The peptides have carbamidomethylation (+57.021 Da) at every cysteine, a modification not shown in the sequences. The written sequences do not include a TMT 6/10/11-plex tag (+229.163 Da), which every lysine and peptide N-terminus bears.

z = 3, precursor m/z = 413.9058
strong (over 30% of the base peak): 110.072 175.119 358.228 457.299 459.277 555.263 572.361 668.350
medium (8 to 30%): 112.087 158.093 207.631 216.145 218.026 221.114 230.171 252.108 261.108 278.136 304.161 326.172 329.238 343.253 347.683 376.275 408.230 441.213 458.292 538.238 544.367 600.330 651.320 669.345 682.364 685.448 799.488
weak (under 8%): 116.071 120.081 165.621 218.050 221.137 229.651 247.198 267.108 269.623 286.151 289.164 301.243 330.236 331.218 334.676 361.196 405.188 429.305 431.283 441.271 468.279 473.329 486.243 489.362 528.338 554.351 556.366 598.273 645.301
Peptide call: QTLLNHER [confident, 99%]
Calculated mass: 1238.6934 Da
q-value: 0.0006
Protein: Fibrinogen beta chain (Fgb, P14480)
Residues: 102-109
Precursor neutral mass: 1238.696 Da
What each peak is:
mz,ion
110.072,Imm-H
112.087,Imm-R-NH3
158.093,y1-NH3
175.119,y1
221.114,y3++
230.171,intact tag
252.108,int(NH)
267.108,int(HE)
269.623,y4-NH3++
278.136,y4++
286.151,y2-H2O
304.161,y2
330.236,a1
334.676,y5++
358.228,b1
408.230,p-NH3+++
431.283,a2
441.271,b2-H2O
459.277,b2
538.238,y4-NH3
544.367,a3
554.351,b3-H2O
555.263,y4
572.361,b3
651.320,y5-NH3
668.350,y5
685.448,b4
799.488,b5

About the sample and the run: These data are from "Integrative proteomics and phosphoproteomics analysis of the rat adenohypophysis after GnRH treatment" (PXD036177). The specimen is from Rattus norvegicus. Sample details: material: adenohypophysis; multiplexed conditions: negative control and GnRH (gonadorelin) treated. Protein cleavage by trypsin. The measurements used Q Exactive HF as the mass spectrometer and HCD for fragmentation.